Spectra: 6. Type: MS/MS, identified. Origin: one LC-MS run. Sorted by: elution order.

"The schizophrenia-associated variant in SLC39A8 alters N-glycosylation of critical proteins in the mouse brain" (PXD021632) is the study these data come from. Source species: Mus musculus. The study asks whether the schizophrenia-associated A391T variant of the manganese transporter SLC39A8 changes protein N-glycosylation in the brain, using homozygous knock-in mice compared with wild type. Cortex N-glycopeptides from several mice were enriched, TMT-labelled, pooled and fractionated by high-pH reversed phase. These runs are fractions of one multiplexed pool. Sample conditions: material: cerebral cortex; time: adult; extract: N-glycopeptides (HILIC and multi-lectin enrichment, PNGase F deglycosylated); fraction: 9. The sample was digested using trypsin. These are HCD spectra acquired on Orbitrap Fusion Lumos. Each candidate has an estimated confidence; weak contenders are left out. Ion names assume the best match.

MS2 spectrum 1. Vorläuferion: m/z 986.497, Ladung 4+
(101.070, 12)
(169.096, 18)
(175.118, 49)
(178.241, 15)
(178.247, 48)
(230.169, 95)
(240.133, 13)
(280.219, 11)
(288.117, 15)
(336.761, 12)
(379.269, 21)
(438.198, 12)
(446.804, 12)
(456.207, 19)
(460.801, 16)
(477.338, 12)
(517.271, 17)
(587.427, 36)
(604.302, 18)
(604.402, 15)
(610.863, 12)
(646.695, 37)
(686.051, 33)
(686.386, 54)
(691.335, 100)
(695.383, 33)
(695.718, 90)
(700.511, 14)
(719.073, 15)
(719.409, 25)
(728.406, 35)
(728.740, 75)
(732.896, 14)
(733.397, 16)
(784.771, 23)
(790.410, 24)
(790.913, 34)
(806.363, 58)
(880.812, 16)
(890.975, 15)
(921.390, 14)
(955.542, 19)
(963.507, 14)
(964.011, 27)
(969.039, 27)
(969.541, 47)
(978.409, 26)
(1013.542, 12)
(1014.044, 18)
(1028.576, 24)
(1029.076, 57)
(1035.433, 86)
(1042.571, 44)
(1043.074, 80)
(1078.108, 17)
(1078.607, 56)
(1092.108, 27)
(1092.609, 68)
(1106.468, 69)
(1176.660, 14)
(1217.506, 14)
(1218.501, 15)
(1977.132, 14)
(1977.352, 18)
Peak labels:
175.12  y1 +R
517.27  y4 +VQN(deam)
604.30  y5 +S
691.34  y6 +S
806.36  y7 +N(deam)
921.39  y8 +D
978.41  y9 +G
1035.43  y10 +G
1106.47  y11 +A
587.43  b1 +(tmt)-K(tmt)
700.51  b2 +I
379.27  b3++ +G
460.80  b4++ +Y
610.86  b6++ +WN
732.90  b8++ +ED
790.41  b9++ +D
969.04  b10++ +K(tmt)
1042.57  b11++ +F
695.38  b11+++
1092.11  b12++ +V
728.41  b12+++
1217.51  y12-NH3
240.13  internal PAA
288.12  internal ATD
456.21  internal PAATD
604.40  internal K(tmt)FV
101.07  Imm-Q
230.17  whole tag
728.74  b12+++ isotope
733.40  b8++ isotope
790.91  b9++ isotope
969.54  b10++ isotope
1043.07  b11++ isotope
1092.61  b12++ isotope
1218.50  y12-NH3 isotope
Proposed sequence: (tmt)-K(tmt)IGYWNEDDK(tmt)FVPAATDAQAGGDN(deam)SSVQN(deam)R 85%; else (tmt)-K(tmt)IGYWNEDDK(tmt)FVPAATDAQAGGDN(deam)SSVQ(deam)NR 15%
Theoretical neutral mass: 3941.9640 Da | Share of listed intensity explained: 63%

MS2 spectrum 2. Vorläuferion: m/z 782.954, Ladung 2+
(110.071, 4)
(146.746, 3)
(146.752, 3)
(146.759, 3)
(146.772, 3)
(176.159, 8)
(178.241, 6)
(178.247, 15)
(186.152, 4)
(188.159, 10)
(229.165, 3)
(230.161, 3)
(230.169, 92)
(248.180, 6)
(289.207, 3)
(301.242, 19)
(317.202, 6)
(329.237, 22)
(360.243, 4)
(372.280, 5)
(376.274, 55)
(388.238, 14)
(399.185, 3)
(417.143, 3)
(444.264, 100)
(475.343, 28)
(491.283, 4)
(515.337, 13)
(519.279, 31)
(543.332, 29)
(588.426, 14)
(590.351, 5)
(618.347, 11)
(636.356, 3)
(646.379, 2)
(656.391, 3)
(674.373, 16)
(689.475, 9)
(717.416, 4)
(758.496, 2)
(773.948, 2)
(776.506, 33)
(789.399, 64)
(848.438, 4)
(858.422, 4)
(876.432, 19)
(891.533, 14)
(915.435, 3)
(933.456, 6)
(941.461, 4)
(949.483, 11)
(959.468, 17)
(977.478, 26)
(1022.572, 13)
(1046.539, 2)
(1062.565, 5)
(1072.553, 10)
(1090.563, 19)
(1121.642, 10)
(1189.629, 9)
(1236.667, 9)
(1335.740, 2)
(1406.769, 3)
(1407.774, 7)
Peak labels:
376.27  y1 +K(tmt)
475.34  y2 +V
588.43  y3 +L
689.48  y4 +T
776.51  y5 +S
891.53  y6 +N(deam)
1022.57  y7 +M
1121.64  y8 +V
1236.67  y9 +D
329.24  b1 +(tmt)-V
444.26  b2 +D
543.33  b3 +V
674.37  b4 +M
789.40  b5 +N(deam)
876.43  b6 +S
977.48  b7 +T
1090.56  b8 +L
1189.63  b9 +V
758.50  y5-H2O
858.42  b6-H2O
959.47  b7-H2O
1072.55  b8-H2O
301.24  a1
515.34  a3
646.38  a4
848.44  a6
949.48  a7
1062.57  a8
773.95  prec-H2O++
230.17  whole tag
Proposed sequence: (tmt)-VDVMN(deam)STLVK(tmt) 99%
Theoretical neutral mass: 1563.8948 Da | Share of listed intensity explained: 78%

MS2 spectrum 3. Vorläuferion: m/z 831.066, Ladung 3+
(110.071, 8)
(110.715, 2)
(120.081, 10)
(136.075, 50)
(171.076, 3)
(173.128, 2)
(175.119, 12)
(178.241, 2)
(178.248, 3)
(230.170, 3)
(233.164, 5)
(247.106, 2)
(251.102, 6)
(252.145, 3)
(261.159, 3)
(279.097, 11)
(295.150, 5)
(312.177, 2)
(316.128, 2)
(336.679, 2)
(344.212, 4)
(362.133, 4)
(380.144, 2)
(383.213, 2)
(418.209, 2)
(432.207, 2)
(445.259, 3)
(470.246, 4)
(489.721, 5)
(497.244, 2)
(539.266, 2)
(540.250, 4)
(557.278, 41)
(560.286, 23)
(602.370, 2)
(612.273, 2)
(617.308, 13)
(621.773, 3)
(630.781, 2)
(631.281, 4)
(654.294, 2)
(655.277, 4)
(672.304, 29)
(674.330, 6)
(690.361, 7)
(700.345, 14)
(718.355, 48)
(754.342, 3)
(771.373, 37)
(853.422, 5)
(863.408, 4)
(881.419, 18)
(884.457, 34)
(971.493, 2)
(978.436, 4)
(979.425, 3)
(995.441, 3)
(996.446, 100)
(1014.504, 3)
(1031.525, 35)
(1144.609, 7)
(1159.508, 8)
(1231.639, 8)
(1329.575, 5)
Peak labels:
175.12  y1 +R
312.18  y2 +H
383.21  y3 +A
470.25  y4 +S
557.28  y5 +S
672.30  y6 +N(deam)
771.37  y7 +V
884.46  y8 +L
1031.53  y9 +F
1144.61  y10 +L
1231.64  y11 +S
344.21  b1 +(tmt)-N
445.26  b2 +T
560.29  b3 +D
617.31  b4 +G
718.36  b5 +T
881.42  b6 +Y
996.45  b7 +N(deam)
1159.51  b8 +Y
295.15  y2-NH3
539.27  y5-H2O
540.25  y5-NH3
654.29  y6-H2O
655.28  y6-NH3
754.34  y7-NH3
1014.50  y9-NH3
700.35  b5-H2O
863.41  b6-H2O
978.44  b7-H2O
979.43  b7-NH3
1329.58  b10-H2O
690.36  a5
853.42  a6
233.16  internal LF-CO
251.10  internal YN(deam)-CO
261.16  internal LF
279.10  internal YN(deam)
362.13  internal TYN(deam)-H2O
380.14  internal TYN(deam)
110.07  Imm-H
120.08  Imm-F
136.08  Imm-Y
230.17  whole tag
Proposed sequence: (tmt)-NTDGTYN(deam)YTSLFLVN(deam)SSAHR 99%
Theoretical neutral mass: 2490.1866 Da | Share of listed intensity explained: 91%

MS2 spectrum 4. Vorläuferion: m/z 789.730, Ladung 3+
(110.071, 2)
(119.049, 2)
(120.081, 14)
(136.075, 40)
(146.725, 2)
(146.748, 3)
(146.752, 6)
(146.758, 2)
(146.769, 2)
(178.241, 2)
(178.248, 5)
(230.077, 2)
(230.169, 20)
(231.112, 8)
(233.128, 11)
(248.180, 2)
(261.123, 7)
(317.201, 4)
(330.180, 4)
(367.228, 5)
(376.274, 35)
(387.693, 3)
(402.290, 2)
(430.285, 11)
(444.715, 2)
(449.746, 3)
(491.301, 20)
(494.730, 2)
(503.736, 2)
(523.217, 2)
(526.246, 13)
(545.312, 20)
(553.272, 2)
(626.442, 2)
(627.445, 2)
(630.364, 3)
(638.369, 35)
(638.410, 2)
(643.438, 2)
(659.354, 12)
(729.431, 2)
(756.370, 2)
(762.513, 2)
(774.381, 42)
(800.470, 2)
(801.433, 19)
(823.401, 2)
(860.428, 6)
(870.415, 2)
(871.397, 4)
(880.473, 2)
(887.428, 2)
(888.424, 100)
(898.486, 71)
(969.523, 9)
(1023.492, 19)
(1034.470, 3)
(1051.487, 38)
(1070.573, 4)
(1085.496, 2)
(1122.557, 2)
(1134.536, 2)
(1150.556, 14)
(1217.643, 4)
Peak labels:
376.27  y1 +K(tmt)
491.30  y2 +N(deam)
638.37  y3 +F
801.43  y4 +Y
898.49  y5 +P
449.75  y5++
969.52  y6 +A
1070.57  y7 +T
1217.64  y8 +F
317.20  b1 +(tmt)-S
430.29  b2 +L
545.31  b3 +D
659.35  b4 +N
774.38  b5 +D
888.42  b6 +N
1051.49  b7 +Y
1150.56  b8 +V
756.37  b5-H2O
870.42  b6-H2O
871.40  b6-NH3
1034.47  b7-NH3
402.29  a2
860.43  a6
1023.49  a7
1122.56  a8
230.08  internal DN
233.13  internal PY-CO
261.12  internal PY
523.22  internal PYFN(deam)
120.08  Imm-F
136.08  Imm-Y
230.17  whole tag
Proposed sequence: (tmt)-SLDNDNYVFTAPYFN(deam)K(tmt) 99%
Theoretical neutral mass: 2366.1836 Da | Share of listed intensity explained: 86%

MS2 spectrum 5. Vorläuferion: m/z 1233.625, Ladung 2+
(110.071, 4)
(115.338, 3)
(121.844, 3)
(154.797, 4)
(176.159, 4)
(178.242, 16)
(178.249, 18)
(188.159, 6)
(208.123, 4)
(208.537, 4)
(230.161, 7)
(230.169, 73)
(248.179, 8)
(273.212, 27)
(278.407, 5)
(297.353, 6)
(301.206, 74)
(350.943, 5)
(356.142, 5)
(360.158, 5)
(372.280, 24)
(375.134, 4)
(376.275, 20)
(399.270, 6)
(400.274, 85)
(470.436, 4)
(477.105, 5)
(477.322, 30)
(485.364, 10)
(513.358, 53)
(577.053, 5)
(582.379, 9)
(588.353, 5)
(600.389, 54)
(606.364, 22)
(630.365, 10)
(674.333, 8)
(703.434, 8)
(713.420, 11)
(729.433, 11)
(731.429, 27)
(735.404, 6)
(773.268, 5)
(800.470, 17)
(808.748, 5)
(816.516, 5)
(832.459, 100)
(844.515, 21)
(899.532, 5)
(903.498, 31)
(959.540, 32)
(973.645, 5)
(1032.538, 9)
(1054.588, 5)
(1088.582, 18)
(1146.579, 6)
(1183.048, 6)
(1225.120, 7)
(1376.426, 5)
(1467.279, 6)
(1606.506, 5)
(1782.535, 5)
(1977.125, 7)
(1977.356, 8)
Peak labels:
376.28  y1 +K(tmt)
477.32  y2 +T
606.36  y3 +E
735.40  y4 +E
832.46  y5 +P
903.50  y6 +A
1032.54  y7 +E
1146.58  y8 +N
301.21  b1 +(tmt)-A
400.27  b2 +V
513.36  b3 +I
600.39  b4 +S
731.43  b5 +M
844.52  b6 +L
959.54  b7 +N(deam)
1088.58  b8 +E
588.35  y3-H2O
582.38  b4-H2O
713.42  b5-H2O
273.21  a1
372.28  a2
485.36  a3
703.43  a5
816.52  a6
1225.12  prec-NH3++
356.14  internal PEE
360.16  internal MLN(deam)
375.13  internal MNE
230.17  whole tag
Proposed sequence: (tmt)-AVISMLN(deam)ETMNEAPEETK(tmt) 90%
Theoretical neutral mass: 2465.2435 Da | Share of listed intensity explained: 77%

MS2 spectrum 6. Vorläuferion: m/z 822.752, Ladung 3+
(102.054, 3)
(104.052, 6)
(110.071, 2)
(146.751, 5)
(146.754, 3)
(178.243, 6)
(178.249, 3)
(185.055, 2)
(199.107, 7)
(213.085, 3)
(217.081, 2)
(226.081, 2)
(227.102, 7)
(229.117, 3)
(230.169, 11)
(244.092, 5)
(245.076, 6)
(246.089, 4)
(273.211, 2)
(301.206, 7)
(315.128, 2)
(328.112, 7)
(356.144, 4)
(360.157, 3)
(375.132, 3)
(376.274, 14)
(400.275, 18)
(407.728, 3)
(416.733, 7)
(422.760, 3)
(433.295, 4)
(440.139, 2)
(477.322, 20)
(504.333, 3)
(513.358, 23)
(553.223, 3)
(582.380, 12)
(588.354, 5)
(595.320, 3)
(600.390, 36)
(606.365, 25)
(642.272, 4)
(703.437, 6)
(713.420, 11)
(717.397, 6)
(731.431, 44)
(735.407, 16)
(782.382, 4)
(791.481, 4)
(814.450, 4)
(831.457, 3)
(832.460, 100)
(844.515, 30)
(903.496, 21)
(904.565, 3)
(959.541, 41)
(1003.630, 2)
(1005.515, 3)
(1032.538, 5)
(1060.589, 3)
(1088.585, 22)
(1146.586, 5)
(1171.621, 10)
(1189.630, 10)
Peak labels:
376.27  y1 +K(tmt)
477.32  y2 +T
606.37  y3 +E
735.41  y4 +E
832.46  y5 +P
416.73  y5++
903.50  y6 +A
1032.54  y7 +E
1146.59  y8 +N
301.21  b1 +(tmt)-A
400.28  b2 +V
513.36  b3 +I
600.39  b4 +S
731.43  b5 +M
844.52  b6 +L
959.54  b7 +N(deam)
1088.59  b8 +E
1189.63  b9 +T
588.35  y3-H2O
717.40  y4-H2O
814.45  y5-H2O
407.73  y5-H2O++
582.38  b4-H2O
713.42  b5-H2O
1171.62  b9-H2O
273.21  a1
703.44  a5
1060.59  a8
199.11  internal PE-CO
217.08  internal N(deam)E-CO
226.08  internal NE-H2O
227.10  internal PE
229.12  internal LN(deam)
244.09  internal NE
245.08  internal N(deam)E
246.09  internal MN
315.13  internal NEA
356.14  internal PEE
360.16  internal MLN(deam)
375.13  internal MNE
102.05  Imm-E
104.05  Imm-M
230.17  whole tag
Proposed sequence: (tmt)-AVISMLN(deam)ETMNEAPEETK(tmt) 90%
Theoretical neutral mass: 2465.2435 Da | Share of listed intensity explained: 89%